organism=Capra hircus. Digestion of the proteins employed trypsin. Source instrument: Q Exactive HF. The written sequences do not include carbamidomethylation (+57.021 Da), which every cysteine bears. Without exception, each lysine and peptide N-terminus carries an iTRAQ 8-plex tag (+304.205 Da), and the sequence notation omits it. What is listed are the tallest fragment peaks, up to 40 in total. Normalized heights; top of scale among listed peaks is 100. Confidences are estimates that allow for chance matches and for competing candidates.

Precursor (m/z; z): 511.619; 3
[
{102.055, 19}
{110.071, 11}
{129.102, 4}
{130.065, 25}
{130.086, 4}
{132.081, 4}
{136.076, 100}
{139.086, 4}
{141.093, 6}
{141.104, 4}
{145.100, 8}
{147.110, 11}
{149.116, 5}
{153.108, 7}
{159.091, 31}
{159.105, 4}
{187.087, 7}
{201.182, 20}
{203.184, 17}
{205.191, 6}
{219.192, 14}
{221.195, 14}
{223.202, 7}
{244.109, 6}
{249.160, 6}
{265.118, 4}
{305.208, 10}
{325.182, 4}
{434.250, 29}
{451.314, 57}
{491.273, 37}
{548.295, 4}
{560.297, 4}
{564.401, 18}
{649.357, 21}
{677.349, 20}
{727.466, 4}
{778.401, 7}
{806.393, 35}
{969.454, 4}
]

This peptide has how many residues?
Peptide length = 7 residues.

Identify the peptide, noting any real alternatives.
- EGWEYLK (high, 99%)

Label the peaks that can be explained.
102.06 → Imm-E
136.08 → Imm-Y
159.09 → Imm-W
305.21 → whole tag
434.25 → b1
451.31 → y1
491.27 → b2
564.40 → y2
649.36 → a3
677.35 → b3
727.47 → y3
778.40 → a4
806.39 → b4
969.45 → b5

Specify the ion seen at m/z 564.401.
The signal at m/z 564.401 is annotated y2: the last 2 residues (LK), charge 1+.